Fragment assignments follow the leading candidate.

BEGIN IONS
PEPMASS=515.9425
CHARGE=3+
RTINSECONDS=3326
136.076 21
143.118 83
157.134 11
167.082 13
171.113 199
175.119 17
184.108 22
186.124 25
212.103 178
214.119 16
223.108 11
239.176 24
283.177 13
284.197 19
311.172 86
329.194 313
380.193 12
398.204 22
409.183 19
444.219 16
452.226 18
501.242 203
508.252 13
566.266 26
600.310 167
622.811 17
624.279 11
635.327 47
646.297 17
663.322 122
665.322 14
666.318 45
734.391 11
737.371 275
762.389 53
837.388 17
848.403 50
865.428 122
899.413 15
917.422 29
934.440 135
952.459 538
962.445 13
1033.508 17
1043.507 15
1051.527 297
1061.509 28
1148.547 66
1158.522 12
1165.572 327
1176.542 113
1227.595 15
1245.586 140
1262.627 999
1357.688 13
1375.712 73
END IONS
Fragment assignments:
ion	m/z
a2	143.118
b2	171.113
y1	175.119
int PN-CO	184.108
int NV-CO	186.124
int PN	212.103
int NV	214.119
b3	284.197
int PNV	311.172
y3	329.194
int PNVS	398.204
int HVGD	409.183
y4	444.219
int VSQH	452.226
y5	501.242
y6	600.310
y12-H2O 2+	622.811
int PNVSQH	663.322
y7	737.371
y8-NH3	848.403
y8	865.428
y9	952.459
y10	1051.527
y11-NH3	1148.547
y11	1165.572
y12	1262.627
y13-H2O	1357.688
y13	1375.712
Sequence: VALPNVSQHVGDGPR
Est. probability: 0.99
Alternative assignments: nothing close
Chemical formula: C66H108N22O21; Theoretical neutral mass: 1544.8059 Da; Precursor error: -0.2 ppm; Matched intensity: 83%; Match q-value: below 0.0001; Protein: Uncharacterized protein (g.23122, A0A1B6FGV6); Residues: 235-249; Order not shown by the fragments: V1-A2, G13-P14

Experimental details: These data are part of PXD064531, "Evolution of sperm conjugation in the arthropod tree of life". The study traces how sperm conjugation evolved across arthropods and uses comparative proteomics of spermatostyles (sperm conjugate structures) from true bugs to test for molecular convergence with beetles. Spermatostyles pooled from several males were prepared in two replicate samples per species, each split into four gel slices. Recorded for this sample: organism: Cuerna striata; material: spermatostyles (pooled from several males); extract: SDS-PAGE gel slice, in-gel tryptic digest; fraction: gel slice 4. The enzyme used for digestion was trypsin. Instrument | Orbitrap Fusion Lumos.